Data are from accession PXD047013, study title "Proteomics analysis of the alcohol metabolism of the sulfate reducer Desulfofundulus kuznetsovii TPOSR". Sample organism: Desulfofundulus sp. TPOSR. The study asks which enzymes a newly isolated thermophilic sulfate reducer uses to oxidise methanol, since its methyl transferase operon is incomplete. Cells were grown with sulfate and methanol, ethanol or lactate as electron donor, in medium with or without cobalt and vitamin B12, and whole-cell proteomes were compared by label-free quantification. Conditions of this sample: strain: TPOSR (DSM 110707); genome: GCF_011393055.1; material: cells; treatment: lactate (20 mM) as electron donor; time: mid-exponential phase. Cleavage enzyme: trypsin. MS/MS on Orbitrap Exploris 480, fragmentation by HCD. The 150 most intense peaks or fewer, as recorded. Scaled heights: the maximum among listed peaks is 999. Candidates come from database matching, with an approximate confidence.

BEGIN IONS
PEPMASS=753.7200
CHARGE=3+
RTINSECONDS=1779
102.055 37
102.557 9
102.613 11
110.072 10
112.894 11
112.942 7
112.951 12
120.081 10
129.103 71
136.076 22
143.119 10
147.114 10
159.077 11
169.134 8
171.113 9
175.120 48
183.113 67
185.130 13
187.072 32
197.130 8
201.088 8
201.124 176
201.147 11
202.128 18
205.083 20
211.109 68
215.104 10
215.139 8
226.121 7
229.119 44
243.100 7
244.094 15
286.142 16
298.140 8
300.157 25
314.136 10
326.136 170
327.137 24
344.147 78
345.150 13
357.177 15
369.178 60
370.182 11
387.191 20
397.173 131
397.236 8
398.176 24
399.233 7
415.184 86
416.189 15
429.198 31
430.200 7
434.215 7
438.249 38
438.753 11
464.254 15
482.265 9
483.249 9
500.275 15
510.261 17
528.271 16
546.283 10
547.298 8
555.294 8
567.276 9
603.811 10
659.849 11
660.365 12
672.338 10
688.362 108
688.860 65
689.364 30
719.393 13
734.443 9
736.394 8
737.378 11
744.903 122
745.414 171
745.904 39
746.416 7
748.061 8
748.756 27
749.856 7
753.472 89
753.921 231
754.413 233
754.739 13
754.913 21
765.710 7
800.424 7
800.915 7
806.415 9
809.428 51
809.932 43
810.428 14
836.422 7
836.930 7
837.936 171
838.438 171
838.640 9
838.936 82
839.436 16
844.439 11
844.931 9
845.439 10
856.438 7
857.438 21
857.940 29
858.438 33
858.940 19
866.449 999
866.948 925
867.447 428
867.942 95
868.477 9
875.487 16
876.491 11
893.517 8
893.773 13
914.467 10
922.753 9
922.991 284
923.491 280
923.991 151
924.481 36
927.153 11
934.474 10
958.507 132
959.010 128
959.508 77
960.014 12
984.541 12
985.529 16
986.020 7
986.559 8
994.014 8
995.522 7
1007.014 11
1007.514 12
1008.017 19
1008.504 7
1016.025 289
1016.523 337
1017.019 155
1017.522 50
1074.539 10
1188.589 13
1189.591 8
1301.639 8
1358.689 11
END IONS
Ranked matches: {"EVDALGGEIGLNTDRTAIQMR": "confident"}
PTMs: none; Chemical formula: C93H159N29O34S; Monoisotopic mass: 2258.1325 Da; Share of listed intensity explained: 80%; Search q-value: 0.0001; Source protein: tRNA uridine 5-carboxymethylaminomethyl modification enzyme MnmG (mnmG, A0A1M6D2K8); Protein positions: 63-83; Neutral mass: 2258.138 Da
Labelled peaks:
175.12  y1
434.22  y3
547.30  y4
719.39  y6
875.49  y7
438.25  y7²⁺
546.28  y9²⁺
659.85  y11²⁺
688.36  y12²⁺
744.90  y13²⁺
809.43  y14²⁺
837.94  y15²⁺
866.45  y16²⁺
922.99  y17²⁺
958.51  y18²⁺
1016.03  y19²⁺
229.12  b2
344.15  b3
415.18  b4
528.27  b5
1074.54  y9-NH3
1188.59  y10-NH3
1358.69  y12-NH3
736.39  y13-NH3²⁺
800.42  y14-H2O²⁺
800.92  y14-NH3²⁺
857.44  y16-H2O²⁺
857.94  y16-NH3²⁺
914.47  y17-NH3²⁺
1007.01  y19-H2O²⁺
211.11  b2-H2O
326.14  b3-H2O
397.17  b4-H2O
510.26  b5-H2O
567.28  b6-H2O
102.06  a1
201.12  a2
387.19  a4
500.28  a5
143.12  internal-LG-CO
159.08  internal-DA-CO
171.11  internal-LG
185.13  internal-AL
187.07  internal-DA
215.10  internal-VD
244.09  internal-GGE
286.14  internal-VDA
300.16  internal-DAL
357.18  internal-DALG
202.13  a2 iso1
327.14  b3-H2O iso1
345.15  b3 iso1
398.18  b4-H2O iso1
416.19  b4 iso1
438.75  y7²⁺ iso1
688.86  y12²⁺ iso1
689.36  y12²⁺ iso2
809.93  y14²⁺ iso1
810.43  y14²⁺ iso2
838.44  y15²⁺ iso1
838.94  y15²⁺ iso2
839.44  y15²⁺ iso3
858.44  y16-NH3²⁺ iso1
858.94  y16-NH3²⁺ iso2
866.95  y16²⁺ iso1
867.45  y16²⁺ iso2
867.94  y16²⁺ iso3
876.49  y7 iso1
923.49  y17²⁺ iso1
923.99  y17²⁺ iso2
959.01  y18²⁺ iso1
959.51  y18²⁺ iso2
960.01  y18²⁺ iso3
1007.51  y19-H2O²⁺ iso1
1008.02  y19-H2O²⁺ iso2
1016.52  y19²⁺ iso1
1017.02  y19²⁺ iso2
1017.52  y19²⁺ iso3
1189.59  y10-NH3 iso1